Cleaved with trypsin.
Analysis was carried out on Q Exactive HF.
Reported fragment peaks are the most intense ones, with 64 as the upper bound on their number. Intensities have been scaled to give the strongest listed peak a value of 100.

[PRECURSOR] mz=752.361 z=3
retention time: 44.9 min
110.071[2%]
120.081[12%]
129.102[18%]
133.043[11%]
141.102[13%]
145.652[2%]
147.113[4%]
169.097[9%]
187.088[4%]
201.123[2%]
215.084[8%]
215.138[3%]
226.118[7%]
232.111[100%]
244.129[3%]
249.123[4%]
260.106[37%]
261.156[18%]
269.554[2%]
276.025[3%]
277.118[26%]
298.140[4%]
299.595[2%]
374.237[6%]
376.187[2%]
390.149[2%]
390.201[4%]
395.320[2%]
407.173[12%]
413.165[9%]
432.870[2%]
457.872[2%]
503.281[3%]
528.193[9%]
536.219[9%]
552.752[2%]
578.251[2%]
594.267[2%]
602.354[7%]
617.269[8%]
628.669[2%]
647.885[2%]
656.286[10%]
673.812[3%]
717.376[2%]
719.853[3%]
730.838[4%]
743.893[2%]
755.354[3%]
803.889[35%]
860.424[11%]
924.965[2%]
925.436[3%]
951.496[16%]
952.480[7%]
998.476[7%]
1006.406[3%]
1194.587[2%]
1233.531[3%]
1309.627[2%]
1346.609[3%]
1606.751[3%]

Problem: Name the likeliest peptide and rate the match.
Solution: C[Carbamidomethyl]VFELPAEN[Deamidated]DKPHDVEINK
Assignment confidence: 0.90
Runners-up: n/a

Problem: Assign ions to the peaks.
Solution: 147.113 y1 | 261.156 y2 | 374.237 y3 | 503.281 y4 | 602.354 y5 | 717.376 y6 | 951.496 y8 | 1309.627 y11 | 719.853 y12 2+ | 755.354 y13 2+ | 1606.751 y14 | 803.889 y14 2+ | 860.424 y15 2+ | 924.965 y16 2+ | 998.476 y17 2+ | 260.106 b2 | 407.173 b3 | 536.219 b4 | 129.102 y1-H2O | 244.129 y2-NH3 | 133.043 a1 | 232.111 a2 | 141.102 internal PA-CO | 169.097 internal PA | 249.123 internal FE-CO | 277.118 internal FE | 298.140 internal PAE | 376.187 internal VFE | 390.201 internal FEL | 413.165 internal PAEN[Deamidated] | 528.193 internal PAEN[Deamidated]D | 656.286 internal PAEN[Deamidated]DK | 110.071 immonium H | 120.081 immonium F

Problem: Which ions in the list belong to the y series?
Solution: y1, y2, y3, y4, y5, y6, y8, y11, y12, y13, y14, y15, y16 and y17.